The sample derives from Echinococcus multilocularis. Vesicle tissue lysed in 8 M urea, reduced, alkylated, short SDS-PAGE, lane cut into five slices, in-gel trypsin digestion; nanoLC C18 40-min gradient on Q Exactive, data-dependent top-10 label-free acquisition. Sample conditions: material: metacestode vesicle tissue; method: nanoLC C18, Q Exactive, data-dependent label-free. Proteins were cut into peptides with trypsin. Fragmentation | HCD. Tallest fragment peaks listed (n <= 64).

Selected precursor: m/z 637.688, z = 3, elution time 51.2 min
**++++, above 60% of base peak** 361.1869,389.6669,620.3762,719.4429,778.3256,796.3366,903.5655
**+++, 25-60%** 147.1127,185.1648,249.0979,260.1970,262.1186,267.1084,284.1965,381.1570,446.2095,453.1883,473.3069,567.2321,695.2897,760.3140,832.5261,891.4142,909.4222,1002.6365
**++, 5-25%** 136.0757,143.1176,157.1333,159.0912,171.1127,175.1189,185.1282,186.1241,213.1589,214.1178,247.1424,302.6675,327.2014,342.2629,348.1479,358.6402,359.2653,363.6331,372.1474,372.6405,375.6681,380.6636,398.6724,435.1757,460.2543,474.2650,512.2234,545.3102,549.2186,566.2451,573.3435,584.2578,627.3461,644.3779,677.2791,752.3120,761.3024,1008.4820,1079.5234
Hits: {"EHWNQTIVALVFNVLK": 0.99}
Calculated monoisotopic mass: 1910.0414 Da | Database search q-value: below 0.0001 | Precursor neutral mass: 1910.042 Da | Residues whose order the peaks leave open: E1-H2
Annotated peaks: 143.1176 internal-VA-CO; 147.1127 y1; 157.1333 internal-AL-CO; 159.0912 Imm-W; 171.1127 internal-VA; 185.1282 internal-AL; 185.1648 internal-IV-CO; 186.1241 internal-NV-CO; 213.1589 internal-IV; 214.1178 internal-NV; 247.1424 internal-VF; 249.0979 b2-H2O; 260.1970 y2; 262.1186 internal-FN; 267.1084 b2; 284.1965 internal-IVA; 327.2014 internal-NVL; 348.1479 b5++; 359.2653 y3; 361.1869 internal-VFN; 389.6669 b6-H2O++; 398.6724 b6++; 435.1757 b3-H2O; 446.2095 b7-H2O++; 453.1883 b3; 460.2543 internal-VFNV; 473.3069 y4; 549.2186 b4-H2O; 566.2451 internal-HWNQ; 567.2321 b4; 620.3762 y5; 677.2791 b5-H2O; 695.2897 b5; 719.4429 y6; 778.3256 b6-H2O; 796.3366 b6; 832.5261 y7; 891.4142 b7-H2O; 903.5655 y8; 909.4222 b7; 1002.6365 y9; 1008.4820 b8; 1079.5234 b9